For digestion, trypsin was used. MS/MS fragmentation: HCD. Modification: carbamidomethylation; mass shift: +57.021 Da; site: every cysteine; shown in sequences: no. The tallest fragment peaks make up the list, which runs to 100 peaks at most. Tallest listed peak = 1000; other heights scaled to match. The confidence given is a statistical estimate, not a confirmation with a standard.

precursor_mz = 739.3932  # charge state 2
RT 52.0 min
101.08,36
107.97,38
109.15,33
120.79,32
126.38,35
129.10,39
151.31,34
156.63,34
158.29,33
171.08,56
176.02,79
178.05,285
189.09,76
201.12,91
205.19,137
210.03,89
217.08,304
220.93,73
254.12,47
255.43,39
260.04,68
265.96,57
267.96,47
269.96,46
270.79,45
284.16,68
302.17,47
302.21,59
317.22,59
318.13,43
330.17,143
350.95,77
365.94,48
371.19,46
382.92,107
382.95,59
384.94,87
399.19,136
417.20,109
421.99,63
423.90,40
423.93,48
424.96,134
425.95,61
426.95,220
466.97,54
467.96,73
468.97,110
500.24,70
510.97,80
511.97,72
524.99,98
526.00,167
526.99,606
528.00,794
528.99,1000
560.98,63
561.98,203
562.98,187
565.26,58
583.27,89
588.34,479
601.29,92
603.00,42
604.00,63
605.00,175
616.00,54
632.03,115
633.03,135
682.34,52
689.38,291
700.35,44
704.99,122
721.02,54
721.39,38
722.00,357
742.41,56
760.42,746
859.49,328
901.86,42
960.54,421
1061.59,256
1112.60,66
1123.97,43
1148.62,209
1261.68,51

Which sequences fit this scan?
{"TDLSTTVATPSSGLK": "firm, 99%"}

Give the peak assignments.
760.42 is y_8; 588.34 is y_6; 960.54 is y_10; 859.49 is y_9; 217.08 is b_2; 689.38 is y_7; 1061.59 is y_11; 1148.62 is y_12; 330.17 is b_3; 399.19 is b_4-H2O; 417.20 is b_4; 601.29 is b_6-H2O; 189.09 is a_2; 500.24 is b_5-H2O; 317.22 is y_3; 742.41 is y_8-H2O; 302.17 is a_3; 700.35 is b_7-H2O; 129.10 is y_1-H2O

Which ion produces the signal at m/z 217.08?
What appears at m/z 217.08 is b_2, namely the first 2 residues (TD), charge 1+.

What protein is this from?
Histone-lysine N-methyltransferase 2A (KMT2A, Q03164), residues 3205 to 3219.

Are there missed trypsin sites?
No missed sites.